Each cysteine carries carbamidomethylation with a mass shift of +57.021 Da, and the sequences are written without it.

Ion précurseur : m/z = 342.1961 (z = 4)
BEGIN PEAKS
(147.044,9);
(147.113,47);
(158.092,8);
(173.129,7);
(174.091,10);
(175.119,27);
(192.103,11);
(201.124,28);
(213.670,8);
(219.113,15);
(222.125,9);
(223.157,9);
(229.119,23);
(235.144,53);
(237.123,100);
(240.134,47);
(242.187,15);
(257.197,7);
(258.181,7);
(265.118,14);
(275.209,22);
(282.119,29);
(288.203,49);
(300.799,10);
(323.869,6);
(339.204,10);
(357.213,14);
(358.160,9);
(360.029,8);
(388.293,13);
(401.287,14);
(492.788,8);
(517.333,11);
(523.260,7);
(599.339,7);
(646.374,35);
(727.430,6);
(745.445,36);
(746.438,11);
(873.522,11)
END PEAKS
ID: TYVEKVEELKK (very high, 99%)
Chemical formula: C62H104N14O20
Monoisotopic mass: 1364.7551 Da
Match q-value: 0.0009
Residues whose order the peaks leave open: T1-Y2, V3-K5
Fragment ions:
BEGIN PEAKS
(147.044,9) ?;
(147.113,47) y1;
(158.092,8) ?;
(173.129,7) ?;
(174.091,10) ?;
(175.119,27) ?;
(192.103,11) ?;
(201.124,28) ?;
(213.670,8) ?;
(219.113,15) ?;
(222.125,9) ?;
(223.157,9) ?;
(229.119,23) ?;
(235.144,53) ?;
(237.123,100) a2;
(240.134,47) ?;
(242.187,15) ?;
(257.197,7) y2-H2O;
(258.181,7) y2-NH3;
(265.118,14) b2;
(275.209,22) y2;
(282.119,29) ?;
(288.203,49) ?;
(300.799,10) ?;
(323.869,6) ?;
(339.204,10) internal VEK-H2O;
(357.213,14) internal VEK;
(358.160,9) internal VEE;
(360.029,8) ?;
(388.293,13) y3;
(401.287,14) ?;
(492.788,8) y8-H2O²⁺;
(517.333,11) y4;
(523.260,7) ?;
(599.339,7) ?;
(646.374,35) y5;
(727.430,6) y6-H2O;
(745.445,36) y6;
(746.438,11) ?;
(873.522,11) ?
END PEAKS

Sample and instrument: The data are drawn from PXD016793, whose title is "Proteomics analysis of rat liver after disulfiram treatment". The biological source of the sample is Rattus norvegicus. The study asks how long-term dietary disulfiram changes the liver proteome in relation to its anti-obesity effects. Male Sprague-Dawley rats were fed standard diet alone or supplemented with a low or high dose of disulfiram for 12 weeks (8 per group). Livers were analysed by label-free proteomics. Recorded for this sample: strain: Sprague-Dawley; material: liver; treatment: disulfiram; dose: 100 mg/kg body weight; medium: standard diet; time: 12 weeks. Proteins were proteolysed with trypsin. Data were collected with HCD fragmentation on Q Exactive.